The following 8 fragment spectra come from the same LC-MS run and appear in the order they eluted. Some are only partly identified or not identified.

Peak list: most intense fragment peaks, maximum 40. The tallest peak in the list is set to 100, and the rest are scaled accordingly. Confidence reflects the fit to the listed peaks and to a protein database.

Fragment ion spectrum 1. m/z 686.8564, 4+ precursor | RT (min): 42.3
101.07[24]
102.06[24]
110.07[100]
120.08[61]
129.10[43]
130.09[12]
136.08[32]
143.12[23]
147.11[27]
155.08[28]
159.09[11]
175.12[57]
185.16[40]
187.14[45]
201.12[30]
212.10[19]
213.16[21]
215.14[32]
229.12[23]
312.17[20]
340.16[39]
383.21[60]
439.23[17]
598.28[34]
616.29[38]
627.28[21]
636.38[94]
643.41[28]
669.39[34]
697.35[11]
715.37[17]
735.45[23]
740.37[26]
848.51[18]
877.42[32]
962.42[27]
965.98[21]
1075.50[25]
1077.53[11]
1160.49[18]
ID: TLESNAVVPGGGAVETALSLHLEDHAR picked at isotope +1
Confidence: probable, 90%
Peak identities:
101.07[24] "?"
102.06[24] "imm. E"
110.07[100] "imm. H"
120.08[61] "?"
129.10[43] "?"
130.09[12] "?"
136.08[32] "?"
143.12[23] "?"
147.11[27] "?"
155.08[28] "?"
159.09[11] "?"
175.12[57] "y1"
185.16[40] "?"
187.14[45] "a2"
201.12[30] "?"
212.10[19] "int(PGG)"
213.16[21] "?"
215.14[32] "b2"
229.12[23] "?"
312.17[20] "?"
340.16[39] "int(PGGGA)"
383.21[60] "y3"
439.23[17] "int(PGGGAV)"
598.28[34] "b6-H2O"
616.29[38] "b6"
627.28[21] "y5"
636.38[94] "?"
643.41[28] "?"
669.39[34] "?"
697.35[11] "b7-H2O"
715.37[17] "b7"
735.45[23] "?"
740.37[26] "y6"
848.51[18] "?"
877.42[32] "y7"
962.42[27] "?"
965.98[21] "?"
1075.50[25] "?"
1077.53[11] "y9"
1160.49[18] "?"

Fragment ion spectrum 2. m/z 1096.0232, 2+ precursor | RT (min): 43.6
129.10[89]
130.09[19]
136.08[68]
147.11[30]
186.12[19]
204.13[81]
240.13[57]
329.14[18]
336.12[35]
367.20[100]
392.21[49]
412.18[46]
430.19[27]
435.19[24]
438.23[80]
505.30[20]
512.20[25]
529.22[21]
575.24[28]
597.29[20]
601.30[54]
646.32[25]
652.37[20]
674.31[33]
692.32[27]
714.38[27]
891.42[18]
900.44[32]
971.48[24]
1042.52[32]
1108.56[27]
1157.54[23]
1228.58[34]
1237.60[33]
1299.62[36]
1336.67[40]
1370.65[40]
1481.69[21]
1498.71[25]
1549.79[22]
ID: DKGDYVQAAAEAAGELYAYGK picked at isotope +1
Confidence: confident, 98%
Peak identities:
129.10[89] "y1-H2O"
130.09[19] "y1-NH3"
136.08[68] "imm. Y"
147.11[30] "y1"
186.12[19] "y2-H2O"
204.13[81] "y2"
240.13[57] "?"
329.14[18] "int(EAAG)"
336.12[35] "int(GDY)"
367.20[100] "y3"
392.21[49] "?"
412.18[46] "?"
430.19[27] "?"
435.19[24] "int(GDYV)"
438.23[80] "y4"
505.30[20] "?"
512.20[25] "?"
529.22[21] "?"
575.24[28] "?"
597.29[20] "?"
601.30[54] "y5"
646.32[25] "?"
652.37[20] "?"
674.31[33] "b14++"
692.32[27] "?"
714.38[27] "y6"
891.42[18] "?"
900.44[32] "y8"
971.48[24] "y9"
1042.52[32] "y10"
1108.56[27] "?"
1157.54[23] "?"
1228.58[34] "?"
1237.60[33] "?"
1299.62[36] "?"
1336.67[40] "?"
1370.65[40] "?"
1481.69[21] "?"
1498.71[25] "?"
1549.79[22] "?"

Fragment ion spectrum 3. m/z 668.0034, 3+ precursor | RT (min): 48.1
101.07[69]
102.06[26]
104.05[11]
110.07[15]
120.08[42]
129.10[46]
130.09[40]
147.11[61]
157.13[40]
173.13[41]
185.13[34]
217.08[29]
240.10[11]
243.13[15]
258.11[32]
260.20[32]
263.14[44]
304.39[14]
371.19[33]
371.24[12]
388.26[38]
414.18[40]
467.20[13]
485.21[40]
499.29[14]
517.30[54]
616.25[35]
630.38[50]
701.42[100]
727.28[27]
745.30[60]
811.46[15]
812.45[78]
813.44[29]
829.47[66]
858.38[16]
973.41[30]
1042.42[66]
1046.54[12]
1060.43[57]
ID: unidentified

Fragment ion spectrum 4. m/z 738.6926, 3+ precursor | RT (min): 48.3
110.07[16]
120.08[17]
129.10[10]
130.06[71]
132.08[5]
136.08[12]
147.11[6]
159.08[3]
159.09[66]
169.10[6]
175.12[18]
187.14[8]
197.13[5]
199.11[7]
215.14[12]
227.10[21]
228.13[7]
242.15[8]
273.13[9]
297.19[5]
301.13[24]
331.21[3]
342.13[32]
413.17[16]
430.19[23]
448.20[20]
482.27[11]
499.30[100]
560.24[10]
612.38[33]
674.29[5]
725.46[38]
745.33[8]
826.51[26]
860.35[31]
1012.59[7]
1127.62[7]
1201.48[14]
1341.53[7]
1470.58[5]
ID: HYFPEADPEDWTLIPAGVR picked at isotope +1
Confidence: confident, 99%
Peak identities:
110.07[16] "imm. H"
120.08[17] "imm. F"
129.10[10] "?"
130.06[71] "?"
132.08[5] "?"
136.08[12] "imm. Y"
147.11[6] "?"
159.08[3] "?"
159.09[66] "imm. W"
169.10[6] "int(PA)"
175.12[18] "y1"
187.14[8] "int(TL-CO)"
197.13[5] "int(TL-H2O)"
199.11[7] "int(PE-CO)"
215.14[12] "int(TL)"
227.10[21] "int(PE)"
228.13[7] "int(AGV)"
242.15[8] "?"
273.13[9] "?"
297.19[5] "?"
301.13[24] "b2"
331.21[3] "y3"
342.13[32] "int(DPE)"
413.17[16] "int(PEAD)"
430.19[23] "b3-H2O"
448.20[20] "b3"
482.27[11] "y5-NH3"
499.30[100] "y5"
560.24[10] "?"
612.38[33] "y6"
674.29[5] "b5"
725.46[38] "y7"
745.33[8] "b6"
826.51[26] "y8"
860.35[31] "b7"
1012.59[7] "y9"
1127.62[7] "y10"
1201.48[14] "b10"
1341.53[7] "?"
1470.58[5] "?"

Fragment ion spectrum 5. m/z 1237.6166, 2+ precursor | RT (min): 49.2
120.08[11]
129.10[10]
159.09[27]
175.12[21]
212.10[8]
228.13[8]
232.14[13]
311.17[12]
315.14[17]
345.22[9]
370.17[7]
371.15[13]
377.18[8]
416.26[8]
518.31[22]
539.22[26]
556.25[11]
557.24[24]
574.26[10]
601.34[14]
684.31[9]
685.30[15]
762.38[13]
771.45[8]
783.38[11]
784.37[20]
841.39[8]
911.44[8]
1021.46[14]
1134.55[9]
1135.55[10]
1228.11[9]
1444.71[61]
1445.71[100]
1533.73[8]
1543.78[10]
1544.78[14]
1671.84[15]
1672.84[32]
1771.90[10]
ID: AIGSASGANGVTSQADWEAVNAALGR picked at isotope +1
Confidence: possible, 50%
Alternatives: AIGSASGAN[Deamidated]GVTSQADWEAVNAALGR - unlikely, 10%
Either deamidation, or the instrument picked a heavier isotope.
Peak identities (first sequence):
120.08[11] "?"
129.10[10] "?"
159.09[27] "imm. W"
175.12[21] "y1"
212.10[8] "?"
228.13[8] "?"
232.14[13] "y2"
311.17[12] "b4-H2O"
315.14[17] "?"
345.22[9] "y3"
370.17[7] "?"
371.15[13] "?"
377.18[8] "?"
416.26[8] "y4"
518.31[22] "?"
539.22[26] "?"
556.25[11] "?"
557.24[24] "?"
574.26[10] "?"
601.34[14] "y6"
684.31[9] "?"
685.30[15] "?"
762.38[13] "?"
771.45[8] "y8"
783.38[11] "?"
784.37[20] "?"
841.39[8] "?"
911.44[8] "?"
1021.46[14] "?"
1134.55[9] "?"
1135.55[10] "?"
1228.11[9] "?"
1444.71[61] "?"
1445.71[100] "?"
1533.73[8] "?"
1543.78[10] "?"
1544.78[14] "?"
1671.84[15] "?"
1672.84[32] "?"
1771.90[10] "?"

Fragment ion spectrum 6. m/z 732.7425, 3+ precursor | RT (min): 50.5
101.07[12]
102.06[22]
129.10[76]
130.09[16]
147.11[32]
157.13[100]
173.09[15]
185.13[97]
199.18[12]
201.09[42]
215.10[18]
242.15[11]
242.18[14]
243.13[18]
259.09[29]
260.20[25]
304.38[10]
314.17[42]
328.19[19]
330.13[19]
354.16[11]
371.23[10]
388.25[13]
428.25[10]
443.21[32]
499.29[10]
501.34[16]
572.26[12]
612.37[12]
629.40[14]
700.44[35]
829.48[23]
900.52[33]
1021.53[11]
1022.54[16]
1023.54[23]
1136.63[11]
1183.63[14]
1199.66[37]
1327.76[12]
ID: LAEEIEALKGE[Methyl]VAEAQLQLK
Confidence: likely, 75%
Peak identities:
101.07[12] "imm. Q"
102.06[22] "imm. E"
129.10[76] "y1-H2O"
130.09[16] "y1-NH3"
147.11[32] "y1"
157.13[100] "a2"
173.09[15] "int(AE-CO)"
185.13[97] "b2"
199.18[12] "?"
201.09[42] "int(AE)"
215.10[18] "?"
242.15[11] "int(QL)"
242.18[14] "y2-H2O"
243.13[18] "int(EI)"
259.09[29] "int(EE)"
260.20[25] "y2"
304.38[10] "?"
314.17[42] "b3"
328.19[19] "?"
330.13[19] "int(AEE)"
354.16[11] "?"
371.23[10] "y3-NH3"
388.25[13] "y3"
428.25[10] "int(KGE[Methyl]V)"
443.21[32] "b4"
499.29[10] "b9++"
501.34[16] "y4"
572.26[12] "?"
612.37[12] "y5-NH3"
629.40[14] "y5"
700.44[35] "y6"
829.48[23] "y7"
900.52[33] "y8"
1021.53[11] "?"
1022.54[16] "?"
1023.54[23] "?"
1136.63[11] "?"
1183.63[14] "?"
1199.66[37] "y11"
1327.76[12] "y12"

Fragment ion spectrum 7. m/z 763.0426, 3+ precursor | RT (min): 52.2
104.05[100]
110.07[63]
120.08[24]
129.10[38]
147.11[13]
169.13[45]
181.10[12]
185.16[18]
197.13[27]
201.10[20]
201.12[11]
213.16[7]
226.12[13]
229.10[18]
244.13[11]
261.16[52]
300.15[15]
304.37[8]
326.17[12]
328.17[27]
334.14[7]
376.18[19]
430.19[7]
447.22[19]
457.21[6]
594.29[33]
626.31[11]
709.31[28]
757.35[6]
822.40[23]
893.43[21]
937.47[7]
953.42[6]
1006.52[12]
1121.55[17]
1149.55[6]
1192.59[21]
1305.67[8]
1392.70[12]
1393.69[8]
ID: MPVESNVHSIADLALDFADNK picked at isotope +1
Confidence: confident, 99%
Peak identities:
104.05[100] "imm. M"
110.07[63] "imm. H"
120.08[24] "imm. F"
129.10[38] "y1-H2O"
147.11[13] "y1"
169.13[45] "int(PV-CO)"
181.10[12] "?"
185.16[18] "?"
197.13[27] "int(PV)"
201.10[20] "a2"
201.12[11] "int(SI)"
213.16[7] "?"
226.12[13] "?"
229.10[18] "b2"
244.13[11] "y2-NH3"
261.16[52] "y2"
300.15[15] "int(IAD)"
304.37[8] "?"
326.17[12] "int(PVE)"
328.17[27] "b3"
334.14[7] "int(DFA)"
376.18[19] "y3"
430.19[7] "y4-NH3"
447.22[19] "y4"
457.21[6] "b4"
594.29[33] "y5"
626.31[11] "int(PVESNV)"
709.31[28] "y6"
757.35[6] "b7"
822.40[23] "y7"
893.43[21] "y8"
937.47[7] "?"
953.42[6] "?"
1006.52[12] "y9"
1121.55[17] "y10"
1149.55[6] "?"
1192.59[21] "y11"
1305.67[8] "y12"
1392.70[12] "y13"
1393.69[8] "b13"

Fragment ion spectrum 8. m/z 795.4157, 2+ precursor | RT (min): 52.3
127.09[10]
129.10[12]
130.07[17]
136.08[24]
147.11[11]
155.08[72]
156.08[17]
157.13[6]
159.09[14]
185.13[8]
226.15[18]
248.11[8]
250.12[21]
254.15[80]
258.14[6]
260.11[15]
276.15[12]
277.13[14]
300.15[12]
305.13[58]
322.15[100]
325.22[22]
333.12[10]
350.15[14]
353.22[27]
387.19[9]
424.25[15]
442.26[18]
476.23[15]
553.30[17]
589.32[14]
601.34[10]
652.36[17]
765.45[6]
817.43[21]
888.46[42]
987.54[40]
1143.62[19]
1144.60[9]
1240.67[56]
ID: unidentified

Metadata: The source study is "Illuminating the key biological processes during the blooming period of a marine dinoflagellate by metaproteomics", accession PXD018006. The sample was sourced from Prorocentrum donghaiense. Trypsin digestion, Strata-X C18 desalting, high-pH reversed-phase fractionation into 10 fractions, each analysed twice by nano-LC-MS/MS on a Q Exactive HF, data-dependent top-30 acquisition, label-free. The sample: material: cells (field phytoplankton); setting: coastal sea, dinoflagellate bloom area; extract: tryptic peptides, high-pH reversed-phase fraction. The proteins underwent trypsin digestion. How were the spectra acquired? On Q Exactive HF, using HCD.